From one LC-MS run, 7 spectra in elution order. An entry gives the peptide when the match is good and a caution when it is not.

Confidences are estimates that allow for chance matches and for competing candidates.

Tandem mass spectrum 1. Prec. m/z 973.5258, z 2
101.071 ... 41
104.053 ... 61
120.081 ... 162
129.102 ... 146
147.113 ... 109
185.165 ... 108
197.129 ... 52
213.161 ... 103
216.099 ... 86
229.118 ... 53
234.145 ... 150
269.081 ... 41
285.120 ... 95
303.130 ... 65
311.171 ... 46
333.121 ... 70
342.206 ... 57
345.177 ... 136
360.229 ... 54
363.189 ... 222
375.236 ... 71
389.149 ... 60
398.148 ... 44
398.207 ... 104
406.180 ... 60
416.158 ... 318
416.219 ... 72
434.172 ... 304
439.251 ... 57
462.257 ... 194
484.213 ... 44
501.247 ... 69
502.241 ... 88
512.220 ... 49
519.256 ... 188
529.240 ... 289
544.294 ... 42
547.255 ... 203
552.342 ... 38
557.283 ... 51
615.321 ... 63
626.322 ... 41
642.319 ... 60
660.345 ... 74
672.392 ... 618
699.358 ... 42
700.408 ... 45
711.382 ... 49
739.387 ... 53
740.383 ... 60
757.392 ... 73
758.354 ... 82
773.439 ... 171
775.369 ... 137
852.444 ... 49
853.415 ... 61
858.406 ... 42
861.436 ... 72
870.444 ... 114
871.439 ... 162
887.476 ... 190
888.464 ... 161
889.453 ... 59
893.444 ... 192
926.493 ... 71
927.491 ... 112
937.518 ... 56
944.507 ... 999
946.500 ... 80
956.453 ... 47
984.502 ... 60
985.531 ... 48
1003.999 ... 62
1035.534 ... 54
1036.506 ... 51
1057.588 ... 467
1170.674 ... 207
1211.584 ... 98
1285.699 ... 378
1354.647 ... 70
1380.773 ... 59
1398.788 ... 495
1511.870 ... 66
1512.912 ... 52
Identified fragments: {"147.113": "y1", "234.145": "y2", "363.189": "y3", "462.257": "y4", "672.392": "y6", "773.439": "y7", "887.476": "y8", "944.507": "y9", "1057.588": "y10", "1170.674": "y11", "1285.699": "y12", "1398.788": "y13", "1511.870": "y14", "333.121": "b3", "434.172": "b4", "547.255": "b5", "660.345": "b6", "775.369": "b7", "129.102": "y1-H2O", "345.177": "y3-H2O", "926.493": "y9-H2O", "927.491": "y9-NH3", "1380.773": "y13-H2O", "416.158": "b4-H2O", "529.240": "b5-H2O", "870.444": "b8-H2O", "984.502": "b9-NH3", "519.256": "a5", "185.165": "int LV-CO", "213.161": "int LV", "216.099": "int NT", "229.118": "int LD", "285.120": "int SNT-H2O", "303.130": "int SNT", "104.053": "M immonium"}
Best candidate: MSNTILDLIGNTPLVESK picked at isotope +1, 99%

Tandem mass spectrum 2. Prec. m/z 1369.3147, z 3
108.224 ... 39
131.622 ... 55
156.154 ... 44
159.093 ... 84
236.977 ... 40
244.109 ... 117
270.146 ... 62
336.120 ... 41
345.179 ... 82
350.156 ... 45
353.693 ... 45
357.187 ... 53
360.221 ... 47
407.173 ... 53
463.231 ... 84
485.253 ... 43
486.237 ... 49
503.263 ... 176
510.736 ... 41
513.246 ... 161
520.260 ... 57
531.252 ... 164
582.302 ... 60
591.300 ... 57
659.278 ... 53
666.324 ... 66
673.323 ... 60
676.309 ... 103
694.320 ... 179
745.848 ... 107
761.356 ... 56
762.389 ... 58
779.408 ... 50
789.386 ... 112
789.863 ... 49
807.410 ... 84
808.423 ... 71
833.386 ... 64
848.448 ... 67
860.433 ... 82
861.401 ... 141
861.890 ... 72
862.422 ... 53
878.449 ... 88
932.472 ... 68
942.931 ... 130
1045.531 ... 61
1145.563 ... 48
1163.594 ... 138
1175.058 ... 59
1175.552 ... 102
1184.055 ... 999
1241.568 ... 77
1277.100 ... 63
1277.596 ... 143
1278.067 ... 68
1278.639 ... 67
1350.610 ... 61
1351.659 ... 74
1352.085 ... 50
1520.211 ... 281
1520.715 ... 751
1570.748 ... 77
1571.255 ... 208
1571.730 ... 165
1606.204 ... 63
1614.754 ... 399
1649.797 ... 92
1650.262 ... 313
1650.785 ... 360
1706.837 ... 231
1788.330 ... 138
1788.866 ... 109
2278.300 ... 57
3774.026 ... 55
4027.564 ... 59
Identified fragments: {"353.693": "y6++", "582.302": "y10++", "1278.639": "y11", "745.848": "y13++", "861.401": "y16++", "942.931": "y17++", "1184.055": "y22++", "1241.568": "y23++", "1277.100": "y24++", "1350.610": "y25++", "1520.211": "y28++", "1570.748": "y29++", "1649.797": "y31++", "345.179": "b4", "531.252": "b5", "694.320": "b6", "807.410": "b7", "878.449": "b8", "1163.594": "b11", "1045.531": "y9-NH3", "1175.058": "y22-H2O++", "1175.552": "y22-NH3++", "270.146": "b3-H2O", "513.246": "b5-H2O", "676.309": "b6-H2O", "789.386": "b7-H2O", "860.433": "b8-H2O", "1145.563": "b11-H2O", "503.263": "a5", "666.324": "a6", "244.109": "int GW", "407.173": "int GWY", "520.260": "int LGWY", "673.323": "int PLEFAD", "159.093": "W immonium", "1277.596": "y24++ 13C", "1520.715": "y28++ 13C", "1571.255": "y29++ 13C"}
Best candidate: SSLGWYLASTPLEFADPSGQLYGSSPDDTENLRNGFGR picked at isotope +1, 80%; SSLGWYLASTPLEFADPSGQ[+0.9840]LYGSSPDDTENLRNGFGR, 10%
The extra dalton could be deamidation or an isotope peak.

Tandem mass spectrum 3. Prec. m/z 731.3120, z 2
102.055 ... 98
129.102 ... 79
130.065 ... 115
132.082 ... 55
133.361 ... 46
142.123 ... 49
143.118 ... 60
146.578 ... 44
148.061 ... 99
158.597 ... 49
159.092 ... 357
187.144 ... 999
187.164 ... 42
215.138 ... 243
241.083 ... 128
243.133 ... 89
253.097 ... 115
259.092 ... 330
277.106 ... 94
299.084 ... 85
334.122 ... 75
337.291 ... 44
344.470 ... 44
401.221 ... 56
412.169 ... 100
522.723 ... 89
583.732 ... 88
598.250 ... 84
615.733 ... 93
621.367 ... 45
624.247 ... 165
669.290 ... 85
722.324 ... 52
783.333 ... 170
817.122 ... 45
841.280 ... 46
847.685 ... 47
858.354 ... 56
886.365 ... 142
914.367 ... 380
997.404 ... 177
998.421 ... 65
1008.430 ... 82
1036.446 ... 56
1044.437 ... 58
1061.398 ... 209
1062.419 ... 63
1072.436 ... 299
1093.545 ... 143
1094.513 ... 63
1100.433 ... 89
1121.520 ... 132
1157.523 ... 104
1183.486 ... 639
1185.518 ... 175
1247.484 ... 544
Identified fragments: {"148.061": "y1", "299.084": "y2", "412.169": "y3", "598.250": "y4", "669.290": "y5", "783.333": "y6", "914.367": "y7", "1061.398": "y8", "1247.484": "y9", "215.138": "b2", "401.221": "b3", "997.404": "y8-CH4SO", "1183.486": "y9-CH4SO", "187.144": "a2", "334.122": "int WM[+15.9949]", "102.055": "E immonium", "159.092": "W immonium"}
Best candidate: TIWM[+15.9949]MNAWLEE and a sodium ion in place of a proton (+21.982 Da), position not fixed by the fragments, 65%; TIWMM[+15.9949]NAWLEE + a sodium ion in place of a proton (+21.982 Da) (site open), 25%
Localization is not certain.

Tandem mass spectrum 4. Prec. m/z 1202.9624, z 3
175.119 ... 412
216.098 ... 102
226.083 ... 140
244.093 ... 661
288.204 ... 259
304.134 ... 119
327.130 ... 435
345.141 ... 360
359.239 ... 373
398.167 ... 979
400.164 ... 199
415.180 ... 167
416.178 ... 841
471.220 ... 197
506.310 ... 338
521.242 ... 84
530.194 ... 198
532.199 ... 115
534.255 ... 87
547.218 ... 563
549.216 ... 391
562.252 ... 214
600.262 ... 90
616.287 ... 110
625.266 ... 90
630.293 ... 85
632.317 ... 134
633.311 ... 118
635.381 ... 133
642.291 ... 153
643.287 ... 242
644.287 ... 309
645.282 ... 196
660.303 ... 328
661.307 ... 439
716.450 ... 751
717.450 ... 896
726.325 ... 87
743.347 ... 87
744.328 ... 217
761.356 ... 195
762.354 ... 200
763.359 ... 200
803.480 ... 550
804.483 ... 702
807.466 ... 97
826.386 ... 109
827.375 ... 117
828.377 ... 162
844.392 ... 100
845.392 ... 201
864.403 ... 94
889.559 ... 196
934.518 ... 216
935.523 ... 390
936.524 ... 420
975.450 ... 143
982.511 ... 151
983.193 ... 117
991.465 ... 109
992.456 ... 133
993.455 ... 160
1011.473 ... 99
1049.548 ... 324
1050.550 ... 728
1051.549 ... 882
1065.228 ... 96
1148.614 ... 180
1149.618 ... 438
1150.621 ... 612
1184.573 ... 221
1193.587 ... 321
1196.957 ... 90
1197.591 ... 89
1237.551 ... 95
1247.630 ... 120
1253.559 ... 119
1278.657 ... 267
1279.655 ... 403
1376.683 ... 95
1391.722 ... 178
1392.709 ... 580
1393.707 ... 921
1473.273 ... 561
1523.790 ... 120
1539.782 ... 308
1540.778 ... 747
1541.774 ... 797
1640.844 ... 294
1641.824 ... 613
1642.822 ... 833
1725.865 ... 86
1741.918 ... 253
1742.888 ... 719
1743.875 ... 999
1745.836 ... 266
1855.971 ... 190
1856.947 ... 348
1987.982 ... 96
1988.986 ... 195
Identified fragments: {"175.119": "y1", "635.381": "y11++", "1473.273": "y26++", "415.180": "b4", "562.252": "b5", "661.307": "b6", "1011.473": "b18++", "982.511": "b9-H2O", "1745.836": "b15-H2O", "534.255": "a5", "1196.957": "precursor-NH3+++"}
Best candidate: DIADFVPNKIMEYINSGNTVDAVNFPSIRLPR picked at isotope +1, 60%

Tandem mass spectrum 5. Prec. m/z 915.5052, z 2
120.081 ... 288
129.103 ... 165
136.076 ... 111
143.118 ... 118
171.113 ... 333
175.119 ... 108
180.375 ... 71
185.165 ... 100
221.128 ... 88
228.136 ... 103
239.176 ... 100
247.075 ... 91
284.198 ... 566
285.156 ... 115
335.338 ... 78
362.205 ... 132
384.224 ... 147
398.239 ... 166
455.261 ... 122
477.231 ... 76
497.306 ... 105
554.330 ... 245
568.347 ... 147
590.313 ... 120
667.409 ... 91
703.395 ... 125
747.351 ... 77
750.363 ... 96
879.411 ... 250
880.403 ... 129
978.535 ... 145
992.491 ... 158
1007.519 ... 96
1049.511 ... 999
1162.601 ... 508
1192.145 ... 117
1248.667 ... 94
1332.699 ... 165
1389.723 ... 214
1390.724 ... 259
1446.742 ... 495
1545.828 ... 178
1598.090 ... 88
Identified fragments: {"175.119": "y1", "750.363": "y6", "879.411": "y7", "992.491": "y8", "1049.511": "y9", "1162.601": "y10", "1332.699": "y12", "1389.723": "y13", "1446.742": "y14", "1545.828": "y15", "171.113": "b2", "284.198": "b3", "497.306": "b6", "554.330": "b7", "667.409": "b8", "143.118": "a2", "228.136": "int GGL", "285.156": "int GGGL", "1390.724": "y13 13C"}
Best candidate: AVIVGGGLIGIEMAEMLR picked at isotope +1, 99%

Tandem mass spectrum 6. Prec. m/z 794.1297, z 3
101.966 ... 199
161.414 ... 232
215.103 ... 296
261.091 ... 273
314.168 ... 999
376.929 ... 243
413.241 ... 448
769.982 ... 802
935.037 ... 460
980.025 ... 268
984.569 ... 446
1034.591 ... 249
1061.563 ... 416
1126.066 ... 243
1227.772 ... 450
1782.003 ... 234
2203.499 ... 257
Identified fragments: {"1227.772": "y11", "769.982": "y14++", "1782.003": "y16", "935.037": "y17++", "984.569": "y18++", "215.103": "b2", "314.168": "b3", "413.241": "b4"}
Best candidate: VDVVVSQDPTLSVENIIKLALK, 90%

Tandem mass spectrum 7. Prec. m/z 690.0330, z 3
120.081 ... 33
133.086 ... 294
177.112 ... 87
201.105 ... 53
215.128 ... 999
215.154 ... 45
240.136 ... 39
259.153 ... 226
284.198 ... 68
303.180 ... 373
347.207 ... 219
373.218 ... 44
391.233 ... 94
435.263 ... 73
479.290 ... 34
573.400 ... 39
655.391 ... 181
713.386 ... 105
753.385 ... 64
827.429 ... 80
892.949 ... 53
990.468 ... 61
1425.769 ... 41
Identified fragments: {"753.385": "y7", "1425.769": "y13", "713.386": "y13++", "827.429": "y15++", "892.949": "y16++", "284.198": "b3", "990.468": "b9"}
Best candidate: IGLMPMPLDILVVYADGTK with a sodium ion in place of a proton (+21.982 Da) (unlocalised), 40%

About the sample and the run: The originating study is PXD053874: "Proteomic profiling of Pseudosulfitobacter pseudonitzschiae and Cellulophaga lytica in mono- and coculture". The study covers Cellulophaga lytica and Pseudosulfitobacter pseudonitzschiae. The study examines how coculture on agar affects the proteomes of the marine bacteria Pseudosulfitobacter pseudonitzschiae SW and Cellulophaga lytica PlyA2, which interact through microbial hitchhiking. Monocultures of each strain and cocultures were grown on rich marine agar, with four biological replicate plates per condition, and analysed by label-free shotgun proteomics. The proteins had been digested by trypsin. Run on Orbitrap Exploris 480, fragmented with HCD.